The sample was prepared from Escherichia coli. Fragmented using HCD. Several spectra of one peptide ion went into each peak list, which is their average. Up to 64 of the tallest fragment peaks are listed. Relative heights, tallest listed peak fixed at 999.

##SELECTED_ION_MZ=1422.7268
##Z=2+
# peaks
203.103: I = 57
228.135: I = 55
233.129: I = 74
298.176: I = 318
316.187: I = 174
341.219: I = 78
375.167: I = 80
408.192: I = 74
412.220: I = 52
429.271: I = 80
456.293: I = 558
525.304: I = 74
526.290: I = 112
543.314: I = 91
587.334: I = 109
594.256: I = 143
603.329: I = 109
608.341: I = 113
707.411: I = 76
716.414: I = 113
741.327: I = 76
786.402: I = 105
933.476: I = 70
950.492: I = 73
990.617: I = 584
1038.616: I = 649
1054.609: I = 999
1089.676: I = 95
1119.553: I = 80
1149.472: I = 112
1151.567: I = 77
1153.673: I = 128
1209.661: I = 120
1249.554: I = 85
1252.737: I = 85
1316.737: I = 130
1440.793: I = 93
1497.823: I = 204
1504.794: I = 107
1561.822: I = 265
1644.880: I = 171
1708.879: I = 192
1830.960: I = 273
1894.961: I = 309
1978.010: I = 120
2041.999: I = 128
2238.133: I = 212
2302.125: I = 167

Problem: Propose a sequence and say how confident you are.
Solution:
1. TTLLNPYFGEFGGMYVPQILM[Oxidation]PALR - very strong

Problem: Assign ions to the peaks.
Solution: {"456.293": "y4", "603.329": "y5 +M[Oxidation]", "716.414": "y6 +L", "1054.609": "y9 +PQI", "1153.673": "y10 +V", "1316.737": "y11 +Y", "1504.794": "y13 +GM", "1561.822": "y14 +G", "1708.879": "y15 +F", "1894.961": "y17 +GE", "2041.999": "y18 +F", "2302.125": "y20 +PY", "1151.567": "y20^2", "203.103": "b2 +TT", "316.187": "b3 +L", "429.271": "b4 +L", "543.314": "b5 +N", "950.492": "b8 +PYF", "990.617": "y9-CH4SO", "1089.676": "y10-CH4SO", "1252.737": "y11-CH4SO", "1440.793": "y13-CH4SO", "1497.823": "y14-CH4SO", "1644.880": "y15-CH4SO", "1830.960": "y17-CH4SO", "1978.010": "y18-CH4SO", "2238.133": "y20-CH4SO", "298.176": "b3-H2O", "525.304": "b5-H2O", "526.290": "b5-NH3", "786.402": "b7-NH3", "933.476": "b8-NH3", "228.135": "int. LN", "341.219": "int. LLN", "375.167": "int. NPY", "408.192": "int. PYF", "594.256": "int. PYFGE", "741.327": "int. PYFGEF"}

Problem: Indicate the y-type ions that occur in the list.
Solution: y4, y5, y6, y9, y10, y11, y13, y14, y15, y17, y18 and y20.

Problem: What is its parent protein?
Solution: Tryptophan synthase beta chain (trpB, P0A879), residues 2 to 26.

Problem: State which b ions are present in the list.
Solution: b2, b3, b4, b5 and b8.

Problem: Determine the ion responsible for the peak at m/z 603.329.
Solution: mz=603.329; ion=y5; description=the last 5 residues (MPALR), charge 1+